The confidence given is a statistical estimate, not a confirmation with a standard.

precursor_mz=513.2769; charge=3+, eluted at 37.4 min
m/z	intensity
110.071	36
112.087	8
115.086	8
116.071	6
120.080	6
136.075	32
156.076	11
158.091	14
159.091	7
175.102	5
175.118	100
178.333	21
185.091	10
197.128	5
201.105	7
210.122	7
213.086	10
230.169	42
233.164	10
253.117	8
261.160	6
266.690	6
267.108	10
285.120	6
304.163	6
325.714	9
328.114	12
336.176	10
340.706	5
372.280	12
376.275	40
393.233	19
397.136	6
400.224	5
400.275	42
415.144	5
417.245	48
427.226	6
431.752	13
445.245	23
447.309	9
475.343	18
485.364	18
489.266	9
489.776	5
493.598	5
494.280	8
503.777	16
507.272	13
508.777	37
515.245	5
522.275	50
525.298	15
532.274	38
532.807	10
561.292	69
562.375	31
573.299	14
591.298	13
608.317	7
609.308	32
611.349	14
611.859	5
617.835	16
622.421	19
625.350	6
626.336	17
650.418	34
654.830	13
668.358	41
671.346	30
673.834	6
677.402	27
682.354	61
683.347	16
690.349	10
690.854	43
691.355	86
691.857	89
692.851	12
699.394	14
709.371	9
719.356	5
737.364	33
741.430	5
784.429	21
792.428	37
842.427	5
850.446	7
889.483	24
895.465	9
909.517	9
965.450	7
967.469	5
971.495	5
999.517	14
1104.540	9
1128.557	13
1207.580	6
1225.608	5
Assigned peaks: [(175.118, "y1"), (561.292, "b7 2+"), (682.354, "b9 2+"), (522.275, "b2"), (417.245, "y3"), (230.169, "whole tag"), (532.274, "y4"), (508.777, "y8 2+"), (737.364, "b4"), (609.308, "b3"), (136.075, "imm Y"), (671.346, "y5-NH3"), (784.429, "y6-NH3"), (393.233, "b1"), (503.777, "b6 2+"), (617.835, "b8 2+"), (573.299, "y9 2+"), (999.517, "y8-NH3"), (158.091, "y1-NH3"), (507.272, "p-H2O 3+"), (591.298, "b3-H2O"), (1128.557, "y9-NH3"), (336.176, "y5-NH3 2+"), (709.371, "a4"), (112.087, "imm R-NH3"), (494.280, "a2"), (850.446, "b5"), (304.163, "y2"), (515.245, "y4-NH3"), (719.356, "b4-H2O")]
Match: [TMT6plex]-YESQLRDLER [confident, 99%]
Modifications: a TMT 6/10/11-plex tag on the N-terminus | Formula: C63[13C]4H109N18[15N]O22 | Share of listed intensity explained: 42% | Bonds covered: 9 of 9 | Protein match: Prefoldin subunit 6 (PFDN6, O15212) | Observed mass: 1536.809 Da | Order taken from the database: none
Likely also present: [TMT6plex]-GLIHPDDSVK[TMT6plex] [z=3] - y1 376.275, b2 400.275, y2 475.343, y3 562.375, b4 650.418, y4 677.402, y5 792.428, y6 889.483

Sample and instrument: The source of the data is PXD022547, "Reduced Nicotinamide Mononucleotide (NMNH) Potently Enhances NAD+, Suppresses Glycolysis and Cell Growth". Taxon: Homo sapiens. Experimental condition: material: cultured cells. The digestion used trypsin. Instrument used: Orbitrap Fusion Lumos. Fragmentation used: HCD.